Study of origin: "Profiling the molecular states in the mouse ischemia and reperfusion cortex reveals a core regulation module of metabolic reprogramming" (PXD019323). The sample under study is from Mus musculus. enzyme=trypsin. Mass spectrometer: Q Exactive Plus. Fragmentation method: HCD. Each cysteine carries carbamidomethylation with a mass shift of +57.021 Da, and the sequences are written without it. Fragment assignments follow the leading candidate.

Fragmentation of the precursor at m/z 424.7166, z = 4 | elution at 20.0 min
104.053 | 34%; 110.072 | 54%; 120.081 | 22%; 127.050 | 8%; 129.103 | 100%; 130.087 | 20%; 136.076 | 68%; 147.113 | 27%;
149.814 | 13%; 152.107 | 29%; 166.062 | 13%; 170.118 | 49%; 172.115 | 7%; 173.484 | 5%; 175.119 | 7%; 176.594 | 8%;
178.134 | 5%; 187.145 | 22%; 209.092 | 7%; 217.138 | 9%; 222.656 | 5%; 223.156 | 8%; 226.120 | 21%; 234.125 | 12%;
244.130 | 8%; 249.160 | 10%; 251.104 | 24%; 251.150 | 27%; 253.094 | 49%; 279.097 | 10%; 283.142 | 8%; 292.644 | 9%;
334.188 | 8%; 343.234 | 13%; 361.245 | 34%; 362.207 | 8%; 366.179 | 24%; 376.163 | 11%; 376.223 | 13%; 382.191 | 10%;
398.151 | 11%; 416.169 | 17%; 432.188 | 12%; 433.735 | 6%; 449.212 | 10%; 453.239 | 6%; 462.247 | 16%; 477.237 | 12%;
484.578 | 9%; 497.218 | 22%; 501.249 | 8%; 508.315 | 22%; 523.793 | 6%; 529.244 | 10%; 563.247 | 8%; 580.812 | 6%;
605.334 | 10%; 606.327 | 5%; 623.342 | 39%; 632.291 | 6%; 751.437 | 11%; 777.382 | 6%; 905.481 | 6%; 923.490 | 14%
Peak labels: 147.113 -> y1; 361.245 -> y2; 508.315 -> y3; 623.342 -> y4; 751.437 -> y5; 376.223 -> y5^2; 251.150 -> y5^3; 433.735 -> y6^2; 923.490 -> y7; 462.247 -> y7^2; 484.578 -> y11^3; 382.191 -> b3; 497.218 -> b4; 129.103 -> y1-H2O; 130.087 -> y1-NH3; 343.234 -> y2-H2O; 605.334 -> y4-H2O; 905.481 -> y7-H2O; 453.239 -> y7-H2O^2; 217.138 -> a2; 244.130 -> internal-DK; 251.104 -> internal-DY-CO; 253.094 -> internal-HD; 279.097 -> internal-DY; 362.207 -> internal-FK[hydroxyisobutyryl]; 366.179 -> internal-LHD; 477.237 -> internal-DFK[hydroxyisobutyryl]; 529.244 -> internal-LHDY; 104.053 -> imm. M; 110.072 -> imm. H; 120.081 -> imm. F; 136.076 -> imm. Y
ID: MLHDYIGDKDFK[hydroxyisobutyryl]K [0.90]
Modifications: hydroxyisobutyrylation on K12
Theoretical neutral mass: 1694.8338 Da
Precursor mass error: +2.1 ppm
Source protein: Puromycin-sensitive aminopeptidase (Npepps, Q11011)
Location: 448-460
Organism: Mus musculus
Neutral mass: 1694.837 Da